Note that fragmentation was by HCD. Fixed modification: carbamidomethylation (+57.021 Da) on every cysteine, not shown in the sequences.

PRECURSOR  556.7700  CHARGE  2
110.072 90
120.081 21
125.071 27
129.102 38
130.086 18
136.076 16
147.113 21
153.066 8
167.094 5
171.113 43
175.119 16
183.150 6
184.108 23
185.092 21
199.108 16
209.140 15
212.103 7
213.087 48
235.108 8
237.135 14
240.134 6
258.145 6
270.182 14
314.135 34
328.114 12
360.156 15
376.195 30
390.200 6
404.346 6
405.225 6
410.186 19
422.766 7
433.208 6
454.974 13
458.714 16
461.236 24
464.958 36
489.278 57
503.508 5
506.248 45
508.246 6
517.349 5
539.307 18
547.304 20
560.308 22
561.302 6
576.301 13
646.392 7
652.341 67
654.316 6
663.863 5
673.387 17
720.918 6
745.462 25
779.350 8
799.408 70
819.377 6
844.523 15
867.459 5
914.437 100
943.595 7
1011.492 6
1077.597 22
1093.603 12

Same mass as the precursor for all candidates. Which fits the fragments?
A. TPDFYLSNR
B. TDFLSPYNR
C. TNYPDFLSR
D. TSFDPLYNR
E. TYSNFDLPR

Which one? A, TPDFYLSNR. In terms of matched b and y ions, the counts are 10 for A, 3 for B, 3 for C, 3 for D and 3 for E.

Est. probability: 0.99
Annotation: {"175.12": "y1+", "376.20": "y3+", "489.28": "y4+", "652.34": "y5+", "799.41": "y6+", "914.44": "y7+", "1011.49": "y8+", "506.25": "y8++", "199.11": "b2+", "314.14": "b3+", "171.11": "a2+", "185.09": "internal PD-CO", "213.09": "internal PD", "360.16": "internal PDF", "120.08": "immonium F", "136.08": "immonium Y"}